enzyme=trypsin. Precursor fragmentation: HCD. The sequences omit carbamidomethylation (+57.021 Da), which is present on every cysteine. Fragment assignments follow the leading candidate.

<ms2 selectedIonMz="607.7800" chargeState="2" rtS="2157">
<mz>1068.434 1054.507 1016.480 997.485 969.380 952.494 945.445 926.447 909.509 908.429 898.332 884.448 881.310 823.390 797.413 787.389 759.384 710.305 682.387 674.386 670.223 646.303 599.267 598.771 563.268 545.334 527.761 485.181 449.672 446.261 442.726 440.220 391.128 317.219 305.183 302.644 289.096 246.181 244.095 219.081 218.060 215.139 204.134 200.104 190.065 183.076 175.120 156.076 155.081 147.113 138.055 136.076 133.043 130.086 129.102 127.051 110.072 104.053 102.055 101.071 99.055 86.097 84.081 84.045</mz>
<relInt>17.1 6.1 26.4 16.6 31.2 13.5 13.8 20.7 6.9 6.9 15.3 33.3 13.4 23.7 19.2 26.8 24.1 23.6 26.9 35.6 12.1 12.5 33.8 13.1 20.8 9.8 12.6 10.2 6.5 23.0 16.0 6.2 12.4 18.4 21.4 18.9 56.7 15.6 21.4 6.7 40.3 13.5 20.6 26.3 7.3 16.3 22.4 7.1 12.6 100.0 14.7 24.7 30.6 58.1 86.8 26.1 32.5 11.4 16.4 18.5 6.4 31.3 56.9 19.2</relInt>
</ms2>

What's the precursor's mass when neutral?
The expression (m/z − 1.00728) × 2 evaluates to 1213.545 Da.

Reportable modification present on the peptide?
No reportable modification.

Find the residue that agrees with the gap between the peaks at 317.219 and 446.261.
The two peaks differ by 129.042; this matches glutamate (E), residue mass 129.043.

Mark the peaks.
m/z 147.11: y1
m/z 246.18: y2
m/z 317.22: y3
m/z 446.26: y4
m/z 545.33: y5
m/z 682.39: y6
m/z 797.41: y7
m/z 926.45: y8
m/z 997.49: y9
m/z 1054.51: y10
m/z 527.76: y10^2
m/z 218.06: b2
m/z 289.10: b3
m/z 670.22: b6
m/z 898.33: b8
m/z 449.67: b8^2
m/z 969.38: b9
m/z 485.18: b9^2
m/z 1068.43: b10
m/z 129.10: y1-H2O
m/z 130.09: y1-NH3
m/z 133.04: a1
m/z 190.07: a2
m/z 598.77: p-H2O^2
m/z 599.27: p-NH3^2
m/z 84.05: imm. E-H2O
m/z 84.08: imm. K-NH3
m/z 102.06: imm. E
m/z 110.07: imm. H

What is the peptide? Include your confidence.
CGAEDHVEAVK
Probability: 99%